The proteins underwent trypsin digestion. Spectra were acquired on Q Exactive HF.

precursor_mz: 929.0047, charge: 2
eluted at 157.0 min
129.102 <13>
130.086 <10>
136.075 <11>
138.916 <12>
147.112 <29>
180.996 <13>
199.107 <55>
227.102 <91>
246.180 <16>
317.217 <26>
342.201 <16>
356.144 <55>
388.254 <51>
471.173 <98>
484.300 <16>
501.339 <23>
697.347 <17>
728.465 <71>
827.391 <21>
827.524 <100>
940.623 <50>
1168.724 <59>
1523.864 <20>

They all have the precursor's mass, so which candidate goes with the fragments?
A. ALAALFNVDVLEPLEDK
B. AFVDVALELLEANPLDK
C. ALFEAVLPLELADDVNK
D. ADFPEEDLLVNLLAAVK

Answer: D

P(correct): 0.99
Ions assigned:
| m/z | ion |
|---|---|
| 147.112 | y1 |
| 246.180 | y2 |
| 317.217 | y3 |
| 388.254 | y4 |
| 501.339 | y5 |
| 728.465 | y7 |
| 827.524 | y8 |
| 940.623 | y9 |
| 1168.724 | y11 |
| 1523.864 | y14 |
| 129.102 | y1-H2O |
| 130.086 | y1-NH3 |
| 199.107 | PE-CO internal |
| 227.102 | PE internal |
| 342.201 | DLL internal |
| 356.144 | PEE internal |
| 471.173 | PEED internal |